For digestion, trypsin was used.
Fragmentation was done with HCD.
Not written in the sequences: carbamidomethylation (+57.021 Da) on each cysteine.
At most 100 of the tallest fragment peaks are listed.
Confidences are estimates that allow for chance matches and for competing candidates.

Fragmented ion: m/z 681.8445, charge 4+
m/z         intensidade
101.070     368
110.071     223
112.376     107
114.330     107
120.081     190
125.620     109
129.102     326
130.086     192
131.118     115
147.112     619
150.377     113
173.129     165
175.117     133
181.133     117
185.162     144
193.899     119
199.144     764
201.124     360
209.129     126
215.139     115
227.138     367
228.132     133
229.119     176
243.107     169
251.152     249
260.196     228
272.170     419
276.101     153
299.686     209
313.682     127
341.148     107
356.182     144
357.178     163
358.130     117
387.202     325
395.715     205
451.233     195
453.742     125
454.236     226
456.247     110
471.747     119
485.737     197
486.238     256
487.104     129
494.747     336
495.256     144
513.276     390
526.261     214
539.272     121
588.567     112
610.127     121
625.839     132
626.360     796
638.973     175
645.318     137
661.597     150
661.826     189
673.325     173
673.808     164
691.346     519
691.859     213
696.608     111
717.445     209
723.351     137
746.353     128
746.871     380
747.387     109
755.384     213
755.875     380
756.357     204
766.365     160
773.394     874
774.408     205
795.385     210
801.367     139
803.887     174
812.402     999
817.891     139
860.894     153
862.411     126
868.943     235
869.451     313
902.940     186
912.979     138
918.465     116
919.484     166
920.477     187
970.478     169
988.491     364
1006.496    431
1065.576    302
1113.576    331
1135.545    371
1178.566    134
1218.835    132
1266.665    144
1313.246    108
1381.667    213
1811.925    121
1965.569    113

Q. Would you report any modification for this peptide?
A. Yes, this peptide carries oxidation on M6.

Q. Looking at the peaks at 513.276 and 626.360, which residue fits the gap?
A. Taking the difference yields 113.084, in agreement with leucine or isoleucine (L/I), residue mass 113.084.

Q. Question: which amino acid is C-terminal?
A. Lysine (K).

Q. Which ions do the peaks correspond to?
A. 147.11 [y1] | 260.20 [y2] | 717.45 [y6] | 1065.58 [y9] | 1266.67 [y11] | 691.35 [y12++] | 755.38 [y13++] | 812.40 [y14++] | 868.94 [y15++] | 513.28 [b4] | 626.36 [b5] | 313.68 [b5++] | 773.39 [b6] | 387.20 [b6++] | 451.23 [b7++] | 988.49 [b8] | 494.75 [b8++] | 129.10 [y1-H2O] | 130.09 [y1-NH3] | 746.87 [y13-NH3++] | 803.89 [y14-NH3++] | 970.48 [b8-H2O] | 485.74 [b8-H2O++] | 486.24 [b8-NH3++] | 357.18 [NEL internal] | 101.07 [Imm-Q] | 120.08 [Imm-F] | 869.45 [y15++ isotope]

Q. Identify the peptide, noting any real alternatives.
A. IRNELM[+15.9949]QSLNQDSNSNFKDTLLK
Probability: 99%